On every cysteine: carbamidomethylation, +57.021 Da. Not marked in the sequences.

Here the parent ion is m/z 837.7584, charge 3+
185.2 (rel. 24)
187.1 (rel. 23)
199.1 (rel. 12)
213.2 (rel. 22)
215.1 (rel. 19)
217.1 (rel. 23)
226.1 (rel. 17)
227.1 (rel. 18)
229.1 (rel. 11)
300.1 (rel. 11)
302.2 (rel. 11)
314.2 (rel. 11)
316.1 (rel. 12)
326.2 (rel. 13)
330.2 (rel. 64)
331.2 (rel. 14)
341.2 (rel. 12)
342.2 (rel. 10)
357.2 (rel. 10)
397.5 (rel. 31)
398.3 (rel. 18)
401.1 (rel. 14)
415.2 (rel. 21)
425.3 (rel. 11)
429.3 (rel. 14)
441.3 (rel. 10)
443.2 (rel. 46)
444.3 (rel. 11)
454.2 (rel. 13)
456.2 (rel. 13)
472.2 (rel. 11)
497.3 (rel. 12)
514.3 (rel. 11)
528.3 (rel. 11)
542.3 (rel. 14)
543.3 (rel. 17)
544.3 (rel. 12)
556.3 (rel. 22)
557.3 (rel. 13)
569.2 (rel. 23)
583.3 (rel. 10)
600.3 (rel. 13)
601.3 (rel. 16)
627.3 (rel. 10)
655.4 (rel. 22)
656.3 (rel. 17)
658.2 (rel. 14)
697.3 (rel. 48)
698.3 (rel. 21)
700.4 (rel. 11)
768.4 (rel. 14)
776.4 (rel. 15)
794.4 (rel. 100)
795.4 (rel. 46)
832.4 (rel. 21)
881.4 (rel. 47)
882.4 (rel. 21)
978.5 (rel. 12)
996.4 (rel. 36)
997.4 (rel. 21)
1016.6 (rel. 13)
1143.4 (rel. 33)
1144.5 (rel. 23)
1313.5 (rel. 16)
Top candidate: TDLLIVLSDVEGLFDSPPGSDDAK(+8) [almost certain, 99%]
Mods: a heavy SILAC label on K24
Precursor error: +0.6 ppm
Share of listed intensity explained: 62%
Bond coverage: 17 of 23
Protein match: Delta-1-pyrroline-5-carboxylate synthase (ALDH18A1, P54886)
Residues: 259-282
Observed mass: 2510.253 Da
Residues the ladder does not order: T1-D2, S8-E11, G12-L13, A23-K24
What each peak is: b2-H2O (199.1), b2 (217.1), y2 (226.1), a3 (302.2), b3 (330.2), y3 (341.2), a4 (415.2), b4-H2O (425.3), y9++ (441.3), b4 (443.2), b4 M+1 (444.3), y4 (456.2), a5 (528.3), y5 (543.3), b5 (556.3), y6 (600.3), a6 (627.3), b6 (655.4), y7 (697.3), y7 M+1 (698.3), b7 (768.4), y8-H2O (776.4), y8 (794.4), y8 M+1 (795.4), y9 (881.4), y9 M+1 (882.4), y19++ or y10-H2O (978.5), y10 (996.4), y10 M+1 (997.4), y11 (1143.4), y11 M+1 (1144.5), y13 (1313.5)

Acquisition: Sample: Homo sapiens. For these measurements the instrument was Orbitrap Fusion. Low-resolution MS/MS; allow 0.5 m/z on fragment masses.